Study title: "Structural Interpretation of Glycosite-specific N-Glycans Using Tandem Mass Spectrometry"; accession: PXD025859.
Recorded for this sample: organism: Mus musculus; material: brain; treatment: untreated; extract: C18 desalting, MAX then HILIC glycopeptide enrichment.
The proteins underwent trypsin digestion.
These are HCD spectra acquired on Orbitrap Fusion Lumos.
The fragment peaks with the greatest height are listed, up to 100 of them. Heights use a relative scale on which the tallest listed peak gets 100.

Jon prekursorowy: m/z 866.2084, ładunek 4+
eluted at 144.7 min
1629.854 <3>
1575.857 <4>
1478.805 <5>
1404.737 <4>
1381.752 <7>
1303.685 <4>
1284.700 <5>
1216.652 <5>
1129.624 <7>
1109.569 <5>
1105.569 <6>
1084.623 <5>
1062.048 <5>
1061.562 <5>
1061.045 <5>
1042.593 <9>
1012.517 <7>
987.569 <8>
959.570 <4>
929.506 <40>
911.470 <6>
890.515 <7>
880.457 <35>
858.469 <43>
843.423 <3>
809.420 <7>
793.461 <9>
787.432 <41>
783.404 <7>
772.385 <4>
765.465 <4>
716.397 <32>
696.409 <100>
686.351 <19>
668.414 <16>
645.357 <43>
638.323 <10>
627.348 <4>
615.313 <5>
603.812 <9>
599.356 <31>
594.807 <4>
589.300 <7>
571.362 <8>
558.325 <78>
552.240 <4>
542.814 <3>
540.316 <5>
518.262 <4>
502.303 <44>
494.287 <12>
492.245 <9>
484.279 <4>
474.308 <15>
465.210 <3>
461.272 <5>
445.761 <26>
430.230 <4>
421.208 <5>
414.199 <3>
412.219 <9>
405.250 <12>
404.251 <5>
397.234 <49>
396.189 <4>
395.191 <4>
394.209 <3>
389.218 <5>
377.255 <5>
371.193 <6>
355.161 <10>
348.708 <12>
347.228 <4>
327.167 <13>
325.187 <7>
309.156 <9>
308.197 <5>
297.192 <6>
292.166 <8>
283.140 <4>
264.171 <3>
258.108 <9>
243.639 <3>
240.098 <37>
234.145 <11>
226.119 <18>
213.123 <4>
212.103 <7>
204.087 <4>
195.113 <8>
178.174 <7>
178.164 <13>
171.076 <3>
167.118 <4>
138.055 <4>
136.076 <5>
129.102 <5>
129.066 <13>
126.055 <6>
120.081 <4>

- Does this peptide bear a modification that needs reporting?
  Yes, this peptide has acetylation on the N-terminus.

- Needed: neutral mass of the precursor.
  Evaluating 4 × (m/z − 1.00728) gives 3460.804 Da.

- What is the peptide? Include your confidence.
  [+42.0106]-SQPPPPPPLPPPPPPPEAPQTSSSLAAAASPGGLSK
Reliability: 99%
Also possible: nothing close

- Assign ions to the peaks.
  y1-H2O at 129.10 | int(PGG) at 212.10 | y2 at 234.15 | b2-H2O at 240.10 | b2 at 258.11 | int(PPP) at 292.17 | int(PPL) at 308.20 | int(PGGL) at 325.19 | a3 at 327.17 | y3 at 347.23 | b3 at 355.16 | int(PPPP) at 389.22 | int(PPEA) at 395.19 | y4 at 404.25 | int(PPPL) at 405.25 | int(PGGLS) at 412.22 | int(PQTS) at 414.20 | int(PPPE) at 421.21 | y5 at 461.27 | int(PPPEA) at 492.25 | int(PPPPL) at 502.30 | int(PPPPE) at 518.26 | y6-H2O at 540.32 | y6 at 558.33 | int(PPPPEA) at 589.30 | int(PPPPPL) at 599.36 | int(PPPPPE) at 615.31 | y7-H2O at 627.35 | y7 at 645.36 | y8 at 716.40 | y9 at 787.43 | y10 at 858.47 | y11 at 929.51 | y22^2 at 1012.52 | y12 at 1042.59 | y23^2 at 1061.05 | y24^2 at 1109.57 | y13 at 1129.62 | y14 at 1216.65 | y15 at 1303.69 | y16 at 1404.74 | y18 at 1629.85

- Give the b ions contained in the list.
  b2 and b3.